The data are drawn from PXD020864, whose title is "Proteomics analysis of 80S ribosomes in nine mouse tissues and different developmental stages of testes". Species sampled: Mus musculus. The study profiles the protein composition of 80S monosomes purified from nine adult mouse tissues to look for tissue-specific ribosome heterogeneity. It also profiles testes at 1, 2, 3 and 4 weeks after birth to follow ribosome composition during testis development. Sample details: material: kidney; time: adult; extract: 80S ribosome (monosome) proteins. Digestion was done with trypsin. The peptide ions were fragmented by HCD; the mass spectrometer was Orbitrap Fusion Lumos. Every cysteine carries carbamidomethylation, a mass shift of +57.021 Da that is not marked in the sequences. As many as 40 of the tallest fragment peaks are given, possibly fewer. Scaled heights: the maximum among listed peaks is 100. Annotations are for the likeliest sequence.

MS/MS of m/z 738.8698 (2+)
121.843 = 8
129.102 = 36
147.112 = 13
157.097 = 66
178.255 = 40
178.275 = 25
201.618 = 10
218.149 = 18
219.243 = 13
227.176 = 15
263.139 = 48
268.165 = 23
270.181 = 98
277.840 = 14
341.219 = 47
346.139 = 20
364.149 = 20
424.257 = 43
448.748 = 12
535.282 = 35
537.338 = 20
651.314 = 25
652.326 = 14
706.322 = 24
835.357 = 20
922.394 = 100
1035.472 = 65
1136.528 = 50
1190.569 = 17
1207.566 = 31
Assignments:
y1	147.112
y2	218.149
y6	706.322
y7	835.357
y8	922.394
y9	1035.472
y10	1136.528
y11	1207.566
b1	157.097
b2	270.181
b3	341.219
b4-H2O	424.257
b5-H2O	537.338
a1	129.102
Sequence: [Carbamyl]-ILATLSENNMEAK, strong
Modified residues: carbamylation on the N-terminus
Molecular formula: C61H105N17O23S
Calculated mass: 1475.7290 Da
Mass error: -2.7 ppm
Matched intensity: 65%
Cleavages seen: 9 of 12
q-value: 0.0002